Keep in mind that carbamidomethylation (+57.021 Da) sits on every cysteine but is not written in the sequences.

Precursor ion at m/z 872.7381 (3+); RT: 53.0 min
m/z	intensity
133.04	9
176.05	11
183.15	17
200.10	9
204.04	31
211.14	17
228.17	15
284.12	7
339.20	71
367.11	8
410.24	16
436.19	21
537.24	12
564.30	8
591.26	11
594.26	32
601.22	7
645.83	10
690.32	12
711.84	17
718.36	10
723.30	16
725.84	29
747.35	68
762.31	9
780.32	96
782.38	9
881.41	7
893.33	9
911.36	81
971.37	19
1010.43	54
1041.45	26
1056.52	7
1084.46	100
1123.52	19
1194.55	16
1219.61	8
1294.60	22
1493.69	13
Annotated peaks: [(436.19, "y3"), (537.24, "y4"), (594.26, "y5"), (723.30, "y6"), (780.32, "y7"), (911.36, "y8"), (1010.43, "y9"), (1123.52, "y10"), (1194.55, "y11"), (718.36, "y13++"), (204.04, "b1"), (367.11, "b2"), (601.22, "b4"), (971.37, "b8"), (1084.46, "b9"), (591.26, "b10++"), (1294.60, "b11"), (711.84, "b12++"), (1493.69, "b13"), (747.35, "b13++"), (762.31, "y7-H2O"), (176.05, "a1"), (183.15, "LP-CO internal"), (200.10, "QA internal"), (211.14, "LP internal"), (339.20, "PLQ internal"), (410.24, "PLQA internal"), (133.04, "immonium C(cam)")]
Top candidate: (+43.01)-CYPHPGSELPLQALVMGEGTCEK (very likely)
Modified residues: carbamylation on the N-terminus
Elemental formula: C111H174N30O37S3
Mass error: +4.1 ppm
Matched intensity: 85%
Bond coverage: 16 of 22
Protein match: Insulin-like growth factor-binding protein 2 (IGFBP2, P18065)
Species: Homo sapiens
Neutral mass: 2615.192 Da
Stretches of unproven order: P3-H4, P5-E8, C21-K23

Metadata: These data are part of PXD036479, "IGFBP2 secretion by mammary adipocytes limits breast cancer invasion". The sample was prepared from Homo sapiens. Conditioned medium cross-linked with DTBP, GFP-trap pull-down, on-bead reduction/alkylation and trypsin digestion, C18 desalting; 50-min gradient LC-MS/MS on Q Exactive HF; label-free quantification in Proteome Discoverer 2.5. The sample: material: conditioned medium; extract: GFP-trap immunoprecipitation after DTBP cross-linking. enzyme=trypsin. For these measurements the instrument was Q Exactive HF and fragmentation was done by HCD.